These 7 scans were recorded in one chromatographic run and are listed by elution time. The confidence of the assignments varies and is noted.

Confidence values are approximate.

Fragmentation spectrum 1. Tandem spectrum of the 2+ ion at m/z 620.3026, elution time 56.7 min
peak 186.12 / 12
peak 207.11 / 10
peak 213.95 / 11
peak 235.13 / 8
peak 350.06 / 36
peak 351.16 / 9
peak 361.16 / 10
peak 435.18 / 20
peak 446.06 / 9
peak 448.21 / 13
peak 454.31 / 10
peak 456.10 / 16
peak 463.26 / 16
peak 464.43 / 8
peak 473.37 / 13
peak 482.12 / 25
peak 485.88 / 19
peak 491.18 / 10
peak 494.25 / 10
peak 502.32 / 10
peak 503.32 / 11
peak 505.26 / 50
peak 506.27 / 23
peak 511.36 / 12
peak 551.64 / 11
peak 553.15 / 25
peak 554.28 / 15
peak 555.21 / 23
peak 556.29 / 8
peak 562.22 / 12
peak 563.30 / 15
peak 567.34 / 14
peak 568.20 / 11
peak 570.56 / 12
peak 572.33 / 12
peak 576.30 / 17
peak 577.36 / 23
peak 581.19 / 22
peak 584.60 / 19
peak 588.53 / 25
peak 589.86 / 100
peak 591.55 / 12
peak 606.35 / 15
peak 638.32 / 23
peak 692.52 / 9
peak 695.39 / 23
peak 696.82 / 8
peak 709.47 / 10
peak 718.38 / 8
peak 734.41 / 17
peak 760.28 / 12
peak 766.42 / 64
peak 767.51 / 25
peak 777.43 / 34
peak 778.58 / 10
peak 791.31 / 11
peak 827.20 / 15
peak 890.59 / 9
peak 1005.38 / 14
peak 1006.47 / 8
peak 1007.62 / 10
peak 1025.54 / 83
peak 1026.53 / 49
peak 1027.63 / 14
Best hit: NVGSDAAAAYTAK as its M+1 isotope
Certainty: 0.40
Lower-ranked matches: RMFAASGGPMSK 0.30; other 0.30
Fragment assignments for the first candidate:
peak 186.12 / 12 [a2]
peak 207.11 / 10 [?]
peak 213.95 / 11 [?]
peak 235.13 / 8 [?]
peak 350.06 / 36 [?]
peak 351.16 / 9 [?]
peak 361.16 / 10 [?]
peak 435.18 / 20 [?]
peak 446.06 / 9 [?]
peak 448.21 / 13 [?]
peak 454.31 / 10 [?]
peak 456.10 / 16 [b5-NH3]
peak 463.26 / 16 [?]
peak 464.43 / 8 [?]
peak 473.37 / 13 [?]
peak 482.12 / 25 [?]
peak 485.88 / 19 [?]
peak 491.18 / 10 [?]
peak 494.25 / 10 [?]
peak 502.32 / 10 [?]
peak 503.32 / 11 [?]
peak 505.26 / 50 [?]
peak 506.27 / 23 [?]
peak 511.36 / 12 [?]
peak 551.64 / 11 [?]
peak 553.15 / 25 [?]
peak 554.28 / 15 [?]
peak 555.21 / 23 [?]
peak 556.29 / 8 [?]
peak 562.22 / 12 [?]
peak 563.30 / 15 [?]
peak 567.34 / 14 [?]
peak 568.20 / 11 [?]
peak 570.56 / 12 [?]
peak 572.33 / 12 [?]
peak 576.30 / 17 [?]
peak 577.36 / 23 [?]
peak 581.19 / 22 [?]
peak 584.60 / 19 [?]
peak 588.53 / 25 [?]
peak 589.86 / 100 [?]
peak 591.55 / 12 [?]
peak 606.35 / 15 [y6-H2O]
peak 638.32 / 23 [?]
peak 692.52 / 9 [?]
peak 695.39 / 23 [y7]
peak 696.82 / 8 [?]
peak 709.47 / 10 [?]
peak 718.38 / 8 [?]
peak 734.41 / 17 [?]
peak 760.28 / 12 [?]
peak 766.42 / 64 [y8]
peak 767.51 / 25 [y8+i]
peak 777.43 / 34 [?]
peak 778.58 / 10 [?]
peak 791.31 / 11 [?]
peak 827.20 / 15 [?]
peak 890.59 / 9 [?]
peak 1005.38 / 14 [?]
peak 1006.47 / 8 [?]
peak 1007.62 / 10 [?]
peak 1025.54 / 83 [y11]
peak 1026.53 / 49 [y11+i]
peak 1027.63 / 14 [?]

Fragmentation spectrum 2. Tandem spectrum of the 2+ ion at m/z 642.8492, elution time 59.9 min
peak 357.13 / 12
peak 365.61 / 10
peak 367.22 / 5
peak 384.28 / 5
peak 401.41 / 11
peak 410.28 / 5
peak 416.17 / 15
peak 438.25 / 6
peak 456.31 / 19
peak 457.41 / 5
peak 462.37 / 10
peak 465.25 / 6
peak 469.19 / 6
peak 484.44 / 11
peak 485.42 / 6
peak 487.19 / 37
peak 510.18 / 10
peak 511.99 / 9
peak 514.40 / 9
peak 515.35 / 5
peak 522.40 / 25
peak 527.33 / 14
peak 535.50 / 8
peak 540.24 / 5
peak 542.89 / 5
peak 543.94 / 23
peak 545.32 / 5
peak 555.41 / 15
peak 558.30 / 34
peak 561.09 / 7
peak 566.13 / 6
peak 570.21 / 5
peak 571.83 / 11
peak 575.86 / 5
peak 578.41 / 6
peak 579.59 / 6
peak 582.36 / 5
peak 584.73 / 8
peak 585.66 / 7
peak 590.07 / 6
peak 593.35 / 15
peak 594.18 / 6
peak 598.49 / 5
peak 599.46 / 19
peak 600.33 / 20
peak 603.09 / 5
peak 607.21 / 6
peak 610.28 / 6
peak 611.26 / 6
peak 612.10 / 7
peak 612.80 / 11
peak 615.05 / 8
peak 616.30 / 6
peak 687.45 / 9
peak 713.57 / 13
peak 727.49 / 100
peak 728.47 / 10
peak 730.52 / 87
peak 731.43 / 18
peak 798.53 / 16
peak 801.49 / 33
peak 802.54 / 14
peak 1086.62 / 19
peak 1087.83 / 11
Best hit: VVDGLAPK(+43.01)TADR
Certainty: 0.85
Lower-ranked matches: other 0.15
Fragment assignments:
peak 357.13 / 12 [?]
peak 365.61 / 10 [?]
peak 367.22 / 5 [?]
peak 384.28 / 5 [?]
peak 401.41 / 11 [y7(2+)]
peak 410.28 / 5 [?]
peak 416.17 / 15 [?]
peak 438.25 / 6 [?]
peak 456.31 / 19 [a5]
peak 457.41 / 5 [?]
peak 462.37 / 10 [y4]
peak 465.25 / 6 [?]
peak 469.19 / 6 [?]
peak 484.44 / 11 [b5]
peak 485.42 / 6 [?]
peak 487.19 / 37 [?]
peak 510.18 / 10 [?]
peak 511.99 / 9 [?]
peak 514.40 / 9 [?]
peak 515.35 / 5 [?]
peak 522.40 / 25 [?]
peak 527.33 / 14 [?]
peak 535.50 / 8 [?]
peak 540.24 / 5 [?]
peak 542.89 / 5 [?]
peak 543.94 / 23 [y10(2+)]
peak 545.32 / 5 [?]
peak 555.41 / 15 [b6]
peak 558.30 / 34 [?]
peak 561.09 / 7 [?]
peak 566.13 / 6 [?]
peak 570.21 / 5 [?]
peak 571.83 / 11 [?]
peak 575.86 / 5 [?]
peak 578.41 / 6 [?]
peak 579.59 / 6 [?]
peak 582.36 / 5 [?]
peak 584.73 / 8 [?]
peak 585.66 / 7 [?]
peak 590.07 / 6 [?]
peak 593.35 / 15 [y11(2+)]
peak 594.18 / 6 [?]
peak 598.49 / 5 [?]
peak 599.46 / 19 [?]
peak 600.33 / 20 [?]
peak 603.09 / 5 [?]
peak 607.21 / 6 [?]
peak 610.28 / 6 [?]
peak 611.26 / 6 [?]
peak 612.10 / 7 [?]
peak 612.80 / 11 [?]
peak 615.05 / 8 [?]
peak 616.30 / 6 [?]
peak 687.45 / 9 [?]
peak 713.57 / 13 [?]
peak 727.49 / 100 [?]
peak 728.47 / 10 [?]
peak 730.52 / 87 [y6]
peak 731.43 / 18 [y6+i]
peak 798.53 / 16 [?]
peak 801.49 / 33 [y7]
peak 802.54 / 14 [y7+i]
peak 1086.62 / 19 [y10]
peak 1087.83 / 11 [?]

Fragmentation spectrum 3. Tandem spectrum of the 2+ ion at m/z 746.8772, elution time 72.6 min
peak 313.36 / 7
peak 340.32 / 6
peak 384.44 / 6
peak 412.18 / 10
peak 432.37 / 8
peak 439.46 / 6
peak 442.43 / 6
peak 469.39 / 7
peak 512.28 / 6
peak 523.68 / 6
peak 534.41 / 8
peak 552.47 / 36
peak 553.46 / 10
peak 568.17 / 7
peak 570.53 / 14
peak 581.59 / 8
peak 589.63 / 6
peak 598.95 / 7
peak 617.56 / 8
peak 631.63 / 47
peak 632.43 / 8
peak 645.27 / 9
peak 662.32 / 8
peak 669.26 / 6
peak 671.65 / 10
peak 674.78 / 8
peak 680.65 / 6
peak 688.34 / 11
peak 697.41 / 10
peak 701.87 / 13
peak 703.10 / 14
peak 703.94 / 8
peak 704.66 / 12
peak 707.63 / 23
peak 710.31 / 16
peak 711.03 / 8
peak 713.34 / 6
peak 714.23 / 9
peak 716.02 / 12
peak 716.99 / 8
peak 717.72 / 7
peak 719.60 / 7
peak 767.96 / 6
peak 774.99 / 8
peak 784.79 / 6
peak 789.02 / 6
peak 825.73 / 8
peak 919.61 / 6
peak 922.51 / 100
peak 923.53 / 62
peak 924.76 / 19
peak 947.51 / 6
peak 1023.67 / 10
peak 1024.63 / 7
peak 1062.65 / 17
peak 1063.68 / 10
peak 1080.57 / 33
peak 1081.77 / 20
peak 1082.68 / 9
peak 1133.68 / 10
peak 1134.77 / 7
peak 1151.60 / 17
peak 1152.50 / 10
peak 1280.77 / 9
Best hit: VLGAAGTPDYDGLSR as its M+1 isotope
Certainty: 0.99
Lower-ranked matches: none in contention
Fragment assignments:
peak 313.36 / 7 [a4]
peak 340.32 / 6 [?]
peak 384.44 / 6 [a5]
peak 412.18 / 10 [b5]
peak 432.37 / 8 [y4]
peak 439.46 / 6 [?]
peak 442.43 / 6 [?]
peak 469.39 / 7 [b6]
peak 512.28 / 6 [y9(2+)]
peak 523.68 / 6 [?]
peak 534.41 / 8 [?]
peak 552.47 / 36 [b7-H2O]
peak 553.46 / 10 [b7-H2O+i]
peak 568.17 / 7 [?]
peak 570.53 / 14 [b7]
peak 581.59 / 8 [?]
peak 589.63 / 6 [?]
peak 598.95 / 7 [?]
peak 617.56 / 8 [?]
peak 631.63 / 47 [y13-H2O(2+)]
peak 632.43 / 8 [?]
peak 645.27 / 9 [?]
peak 662.32 / 8 [?]
peak 669.26 / 6 [?]
peak 671.65 / 10 [?]
peak 674.78 / 8 [?]
peak 680.65 / 6 [?]
peak 688.34 / 11 [?]
peak 697.41 / 10 [?]
peak 701.87 / 13 [?]
peak 703.10 / 14 [?]
peak 703.94 / 8 [?]
peak 704.66 / 12 [?]
peak 707.63 / 23 [?]
peak 710.31 / 16 [y6]
peak 711.03 / 8 [?]
peak 713.34 / 6 [?]
peak 714.23 / 9 [?]
peak 716.02 / 12 [?]
peak 716.99 / 8 [?]
peak 717.72 / 7 [?]
peak 719.60 / 7 [?]
peak 767.96 / 6 [?]
peak 774.99 / 8 [?]
peak 784.79 / 6 [?]
peak 789.02 / 6 [?]
peak 825.73 / 8 [?]
peak 919.61 / 6 [?]
peak 922.51 / 100 [y8]
peak 923.53 / 62 [y8+i]
peak 924.76 / 19 [?]
peak 947.51 / 6 [?]
peak 1023.67 / 10 [y9]
peak 1024.63 / 7 [y9+i]
peak 1062.65 / 17 [?]
peak 1063.68 / 10 [?]
peak 1080.57 / 33 [y10]
peak 1081.77 / 20 [y10+i]
peak 1082.68 / 9 [?]
peak 1133.68 / 10 [y11-H2O]
peak 1134.77 / 7 [y11-H2O+i]
peak 1151.60 / 17 [y11]
peak 1152.50 / 10 [y11+i]
peak 1280.77 / 9 [?]

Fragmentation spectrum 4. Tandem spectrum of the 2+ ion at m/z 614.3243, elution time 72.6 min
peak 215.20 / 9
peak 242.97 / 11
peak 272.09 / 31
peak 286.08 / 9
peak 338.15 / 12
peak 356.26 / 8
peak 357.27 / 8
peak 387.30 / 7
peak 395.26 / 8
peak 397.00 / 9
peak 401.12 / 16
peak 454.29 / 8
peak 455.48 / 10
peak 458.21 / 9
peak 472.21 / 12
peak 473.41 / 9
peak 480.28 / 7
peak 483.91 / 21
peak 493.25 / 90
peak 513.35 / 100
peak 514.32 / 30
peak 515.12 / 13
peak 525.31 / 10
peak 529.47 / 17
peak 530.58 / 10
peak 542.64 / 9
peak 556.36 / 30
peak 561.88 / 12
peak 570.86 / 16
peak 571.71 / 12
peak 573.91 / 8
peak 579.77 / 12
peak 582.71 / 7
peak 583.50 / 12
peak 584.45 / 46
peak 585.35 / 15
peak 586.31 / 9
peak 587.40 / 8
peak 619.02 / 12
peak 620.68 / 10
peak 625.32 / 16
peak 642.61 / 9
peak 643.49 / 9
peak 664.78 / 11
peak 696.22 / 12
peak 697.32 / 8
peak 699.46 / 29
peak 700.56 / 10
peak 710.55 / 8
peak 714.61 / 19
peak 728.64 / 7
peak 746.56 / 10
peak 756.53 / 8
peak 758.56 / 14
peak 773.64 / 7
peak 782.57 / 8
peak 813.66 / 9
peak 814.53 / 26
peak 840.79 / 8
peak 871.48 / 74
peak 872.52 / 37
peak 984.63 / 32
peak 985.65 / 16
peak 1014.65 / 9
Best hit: EILGDDAPQLR as its M+1 isotope
Certainty: 0.99
Lower-ranked matches: none in contention
Fragment assignments:
peak 215.20 / 9 [a2]
peak 242.97 / 11 [?]
peak 272.09 / 31 [?]
peak 286.08 / 9 [?]
peak 338.15 / 12 [?]
peak 356.26 / 8 [b3]
peak 357.27 / 8 [?]
peak 387.30 / 7 [?]
peak 395.26 / 8 [b4-H2O]
peak 397.00 / 9 [?]
peak 401.12 / 16 [?]
peak 454.29 / 8 [?]
peak 455.48 / 10 [?]
peak 458.21 / 9 [?]
peak 472.21 / 12 [?]
peak 473.41 / 9 [?]
peak 480.28 / 7 [?]
peak 483.91 / 21 [?]
peak 493.25 / 90 [y9(2+)]
peak 513.35 / 100 [y4]
peak 514.32 / 30 [y4+i]
peak 515.12 / 13 [?]
peak 525.31 / 10 [?]
peak 529.47 / 17 [?]
peak 530.58 / 10 [?]
peak 542.64 / 9 [?]
peak 556.36 / 30 [?]
peak 561.88 / 12 [?]
peak 570.86 / 16 [?]
peak 571.71 / 12 [?]
peak 573.91 / 8 [?]
peak 579.77 / 12 [?]
peak 582.71 / 7 [?]
peak 583.50 / 12 [?]
peak 584.45 / 46 [y5]
peak 585.35 / 15 [y5+i]
peak 586.31 / 9 [?]
peak 587.40 / 8 [?]
peak 619.02 / 12 [?]
peak 620.68 / 10 [?]
peak 625.32 / 16 [b6-H2O]
peak 642.61 / 9 [?]
peak 643.49 / 9 [b6]
peak 664.78 / 11 [?]
peak 696.22 / 12 [?]
peak 697.32 / 8 [?]
peak 699.46 / 29 [y6]
peak 700.56 / 10 [y6+i]
peak 710.55 / 8 [?]
peak 714.61 / 19 [?]
peak 728.64 / 7 [?]
peak 746.56 / 10 [?]
peak 756.53 / 8 [?]
peak 758.56 / 14 [?]
peak 773.64 / 7 [?]
peak 782.57 / 8 [?]
peak 813.66 / 9 [?]
peak 814.53 / 26 [y7]
peak 840.79 / 8 [?]
peak 871.48 / 74 [y8]
peak 872.52 / 37 [y8+i]
peak 984.63 / 32 [y9]
peak 985.65 / 16 [y9+i]
peak 1014.65 / 9 [?]

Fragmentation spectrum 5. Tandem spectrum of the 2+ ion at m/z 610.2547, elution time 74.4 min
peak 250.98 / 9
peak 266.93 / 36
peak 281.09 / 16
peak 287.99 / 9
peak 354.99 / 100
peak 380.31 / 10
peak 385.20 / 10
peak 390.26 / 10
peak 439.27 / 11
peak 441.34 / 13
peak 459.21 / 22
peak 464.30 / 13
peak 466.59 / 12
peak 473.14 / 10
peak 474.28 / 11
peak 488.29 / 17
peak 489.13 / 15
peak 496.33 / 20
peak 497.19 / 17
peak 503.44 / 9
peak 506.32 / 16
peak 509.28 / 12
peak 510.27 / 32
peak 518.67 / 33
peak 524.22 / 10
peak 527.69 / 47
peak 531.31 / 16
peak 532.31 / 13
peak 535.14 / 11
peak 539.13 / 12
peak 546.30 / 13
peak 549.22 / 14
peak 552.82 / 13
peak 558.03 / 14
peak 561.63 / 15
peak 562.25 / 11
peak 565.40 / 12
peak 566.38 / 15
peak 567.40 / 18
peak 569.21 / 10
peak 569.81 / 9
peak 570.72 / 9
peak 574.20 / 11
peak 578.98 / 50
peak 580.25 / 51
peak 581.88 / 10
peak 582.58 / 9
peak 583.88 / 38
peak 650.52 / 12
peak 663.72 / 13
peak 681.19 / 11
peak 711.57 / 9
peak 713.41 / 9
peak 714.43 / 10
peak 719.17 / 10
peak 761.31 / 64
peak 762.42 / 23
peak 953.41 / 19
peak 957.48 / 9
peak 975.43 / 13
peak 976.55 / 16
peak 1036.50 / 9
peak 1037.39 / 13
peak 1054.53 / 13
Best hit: unknown

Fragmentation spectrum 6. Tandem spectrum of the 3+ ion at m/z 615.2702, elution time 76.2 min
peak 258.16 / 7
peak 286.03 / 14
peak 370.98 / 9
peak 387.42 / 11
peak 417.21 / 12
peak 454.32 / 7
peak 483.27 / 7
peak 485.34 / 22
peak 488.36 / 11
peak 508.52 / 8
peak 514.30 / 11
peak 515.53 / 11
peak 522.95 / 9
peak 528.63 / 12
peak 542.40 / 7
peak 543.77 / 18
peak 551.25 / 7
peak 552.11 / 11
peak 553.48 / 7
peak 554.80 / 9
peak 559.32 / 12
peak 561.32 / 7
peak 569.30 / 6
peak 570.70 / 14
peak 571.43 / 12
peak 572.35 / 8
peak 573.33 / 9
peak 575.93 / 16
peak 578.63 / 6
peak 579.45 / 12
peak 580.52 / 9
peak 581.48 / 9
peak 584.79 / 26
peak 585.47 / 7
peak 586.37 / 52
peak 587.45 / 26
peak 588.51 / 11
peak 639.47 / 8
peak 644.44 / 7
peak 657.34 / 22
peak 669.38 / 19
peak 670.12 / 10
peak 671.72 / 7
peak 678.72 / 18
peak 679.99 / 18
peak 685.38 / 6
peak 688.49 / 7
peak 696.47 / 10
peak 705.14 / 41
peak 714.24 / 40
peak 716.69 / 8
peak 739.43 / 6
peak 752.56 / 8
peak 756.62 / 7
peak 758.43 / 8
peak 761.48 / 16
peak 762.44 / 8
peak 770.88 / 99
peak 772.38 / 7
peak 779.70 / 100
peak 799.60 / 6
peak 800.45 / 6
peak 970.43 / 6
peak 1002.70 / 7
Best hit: DGLMATHDEDTATYFR as its M+1 isotope
Certainty: 0.99
Lower-ranked matches: none in contention
Fragment assignments:
peak 258.16 / 7 [a3]
peak 286.03 / 14 [?]
peak 370.98 / 9 [?]
peak 387.42 / 11 [?]
peak 417.21 / 12 [b4]
peak 454.32 / 7 [?]
peak 483.27 / 7 [?]
peak 485.34 / 22 [y3]
peak 488.36 / 11 [b5]
peak 508.52 / 8 [?]
peak 514.30 / 11 [?]
peak 515.53 / 11 [?]
peak 522.95 / 9 [?]
peak 528.63 / 12 [?]
peak 542.40 / 7 [?]
peak 543.77 / 18 [?]
peak 551.25 / 7 [?]
peak 552.11 / 11 [?]
peak 553.48 / 7 [?]
peak 554.80 / 9 [?]
peak 559.32 / 12 [y9(2+)]
peak 561.32 / 7 [a6]
peak 569.30 / 6 [y4-NH3]
peak 570.70 / 14 [?]
peak 571.43 / 12 [?]
peak 572.35 / 8 [?]
peak 573.33 / 9 [?]
peak 575.93 / 16 [?]
peak 578.63 / 6 [?]
peak 579.45 / 12 [?]
peak 580.52 / 9 [?]
peak 581.48 / 9 [?]
peak 584.79 / 26 [b11-H2O(2+)]
peak 585.47 / 7 [?]
peak 586.37 / 52 [y4]
peak 587.45 / 26 [y4+i]
peak 588.51 / 11 [?]
peak 639.47 / 8 [?]
peak 644.44 / 7 [?]
peak 657.34 / 22 [y5]
peak 669.38 / 19 [y11-H2O(2+)]
peak 670.12 / 10 [?]
peak 671.72 / 7 [?]
peak 678.72 / 18 [?]
peak 679.99 / 18 [b13(2+)]
peak 685.38 / 6 [?]
peak 688.49 / 7 [?]
peak 696.47 / 10 [?]
peak 705.14 / 41 [?]
peak 714.24 / 40 [y12(2+)]
peak 716.69 / 8 [?]
peak 739.43 / 6 [?]
peak 752.56 / 8 [b14-H2O(2+)]
peak 756.62 / 7 [?]
peak 758.43 / 8 [y6]
peak 761.48 / 16 [b14(2+)]
peak 762.44 / 8 [?]
peak 770.88 / 99 [?]
peak 772.38 / 7 [?]
peak 779.70 / 100 [y13(2+)]
peak 799.60 / 6 [?]
peak 800.45 / 6 [?]
peak 970.43 / 6 [b9]
peak 1002.70 / 7 [?]

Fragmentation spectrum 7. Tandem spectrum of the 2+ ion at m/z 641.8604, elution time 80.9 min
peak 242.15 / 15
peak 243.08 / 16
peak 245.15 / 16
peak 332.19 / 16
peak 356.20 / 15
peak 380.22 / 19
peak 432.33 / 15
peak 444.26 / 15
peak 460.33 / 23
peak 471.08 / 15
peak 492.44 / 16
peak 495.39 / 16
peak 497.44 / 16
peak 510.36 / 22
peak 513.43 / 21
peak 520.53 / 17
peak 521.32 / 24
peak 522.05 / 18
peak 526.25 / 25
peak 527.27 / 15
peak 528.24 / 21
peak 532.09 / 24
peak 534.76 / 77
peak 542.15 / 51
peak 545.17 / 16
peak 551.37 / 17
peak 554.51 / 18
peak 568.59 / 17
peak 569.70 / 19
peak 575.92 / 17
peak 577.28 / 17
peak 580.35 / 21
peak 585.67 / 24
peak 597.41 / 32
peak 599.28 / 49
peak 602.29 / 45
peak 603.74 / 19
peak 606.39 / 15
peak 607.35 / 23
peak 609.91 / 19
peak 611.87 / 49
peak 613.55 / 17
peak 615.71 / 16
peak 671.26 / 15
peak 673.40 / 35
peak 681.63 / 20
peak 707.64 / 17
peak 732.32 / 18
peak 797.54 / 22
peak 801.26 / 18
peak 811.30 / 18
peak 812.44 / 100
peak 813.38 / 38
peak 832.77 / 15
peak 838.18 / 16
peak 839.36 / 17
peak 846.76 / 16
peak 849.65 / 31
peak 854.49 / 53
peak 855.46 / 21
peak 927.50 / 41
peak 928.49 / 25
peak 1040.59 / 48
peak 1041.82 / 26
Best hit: AK(+43.01)LDPLGLEQR
Certainty: 0.90
Lower-ranked matches: none in contention
Fragment assignments:
peak 242.15 / 15 [?]
peak 243.08 / 16 [b2]
peak 245.15 / 16 [?]
peak 332.19 / 16 [?]
peak 356.20 / 15 [b3]
peak 380.22 / 19 [?]
peak 432.33 / 15 [y3]
peak 444.26 / 15 [?]
peak 460.33 / 23 [?]
peak 471.08 / 15 [b4]
peak 492.44 / 16 [?]
peak 495.39 / 16 [?]
peak 497.44 / 16 [?]
peak 510.36 / 22 [?]
peak 513.43 / 21 [?]
peak 520.53 / 17 [?]
peak 521.32 / 24 [?]
peak 522.05 / 18 [?]
peak 526.25 / 25 [?]
peak 527.27 / 15 [?]
peak 528.24 / 21 [y4-NH3]
peak 532.09 / 24 [?]
peak 534.76 / 77 [?]
peak 542.15 / 51 [?]
peak 545.17 / 16 [y4]
peak 551.37 / 17 [b5-NH3]
peak 554.51 / 18 [?]
peak 568.59 / 17 [?]
peak 569.70 / 19 [?]
peak 575.92 / 17 [?]
peak 577.28 / 17 [?]
peak 580.35 / 21 [?]
peak 585.67 / 24 [?]
peak 597.41 / 32 [?]
peak 599.28 / 49 [?]
peak 602.29 / 45 [y5]
peak 603.74 / 19 [?]
peak 606.39 / 15 [y10(2+)]
peak 607.35 / 23 [?]
peak 609.91 / 19 [?]
peak 611.87 / 49 [?]
peak 613.55 / 17 [?]
peak 615.71 / 16 [?]
peak 671.26 / 15 [?]
peak 673.40 / 35 [?]
peak 681.63 / 20 [?]
peak 707.64 / 17 [?]
peak 732.32 / 18 [?]
peak 797.54 / 22 [?]
peak 801.26 / 18 [?]
peak 811.30 / 18 [?]
peak 812.44 / 100 [y7]
peak 813.38 / 38 [y7+i]
peak 832.77 / 15 [?]
peak 838.18 / 16 [?]
peak 839.36 / 17 [?]
peak 846.76 / 16 [?]
peak 849.65 / 31 [?]
peak 854.49 / 53 [?]
peak 855.46 / 21 [?]
peak 927.50 / 41 [y8]
peak 928.49 / 25 [y8+i]
peak 1040.59 / 48 [y9]
peak 1041.82 / 26 [?]

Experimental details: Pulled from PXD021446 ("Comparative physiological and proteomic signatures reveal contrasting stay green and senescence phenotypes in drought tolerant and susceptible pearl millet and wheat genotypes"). Species in the dataset: Triticum aestivum and [Pennisetum] glaucum subsp. monodii. Recorded for this sample: extract: total protein, SDS-PAGE pre-fractionated, in-gel tryptic digest. Cleavage enzyme: trypsin. Instrument used: LTQ Orbitrap Elite. Fragmentation used: CID. Fragment tolerance: 0.5 m/z.